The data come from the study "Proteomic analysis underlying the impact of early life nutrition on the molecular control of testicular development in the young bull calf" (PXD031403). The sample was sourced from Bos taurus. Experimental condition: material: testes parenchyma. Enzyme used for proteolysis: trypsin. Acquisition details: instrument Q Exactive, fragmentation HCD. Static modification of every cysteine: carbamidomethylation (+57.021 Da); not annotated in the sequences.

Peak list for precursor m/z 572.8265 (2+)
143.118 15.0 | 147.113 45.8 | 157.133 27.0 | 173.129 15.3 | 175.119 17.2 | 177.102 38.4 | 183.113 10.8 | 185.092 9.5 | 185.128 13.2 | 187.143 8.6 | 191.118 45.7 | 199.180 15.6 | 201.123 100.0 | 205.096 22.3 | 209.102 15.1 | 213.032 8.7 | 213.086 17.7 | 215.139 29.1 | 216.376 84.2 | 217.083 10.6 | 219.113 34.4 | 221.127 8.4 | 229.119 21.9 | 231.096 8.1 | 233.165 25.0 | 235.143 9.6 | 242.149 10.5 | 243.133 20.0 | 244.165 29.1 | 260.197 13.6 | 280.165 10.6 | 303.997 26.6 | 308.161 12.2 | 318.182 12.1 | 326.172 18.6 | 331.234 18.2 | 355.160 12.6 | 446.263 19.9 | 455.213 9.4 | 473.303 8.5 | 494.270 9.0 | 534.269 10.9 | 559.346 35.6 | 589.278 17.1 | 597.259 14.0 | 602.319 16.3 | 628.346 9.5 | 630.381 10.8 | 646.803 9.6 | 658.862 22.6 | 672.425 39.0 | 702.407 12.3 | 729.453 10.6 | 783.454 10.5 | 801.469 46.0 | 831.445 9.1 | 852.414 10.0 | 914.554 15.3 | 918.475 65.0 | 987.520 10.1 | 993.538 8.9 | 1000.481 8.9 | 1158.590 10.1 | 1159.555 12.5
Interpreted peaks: 147.113 [y1]; 331.234 [y3]; 446.263 [y4]; 559.346 [y5]; 672.425 [y6]; 801.469 [y7]; 914.554 [y8]; 231.096 [b2]; 201.123 [y2-NH3]; 783.454 [y7-H2O]; 213.086 [b2-H2O]; 326.172 [b3-H2O]; 455.213 [b4-H2O]
Leading candidate: ETIEIIDLAK [99%]
Modified residues: none | Elemental formula: C51H89N11O18 | Theoretical neutral mass: 1143.6387 Da | Precursor mass error: -0.2 ppm | Share of listed intensity explained: 29% | Protein match: Kinesin-like protein KIF21A (KIF21A, A0AAA9S5G5) | Residues: 533-542 | Residues the ladder does not order: E1-T2, L8-A9
Another precursor seems to contribute: DLSEELEALK [z=2] - 229.119 [b2]; 260.197 [y2]; 702.407 [y6]; 831.445 [y7]; 918.475 [y8]; 1000.481 [b9]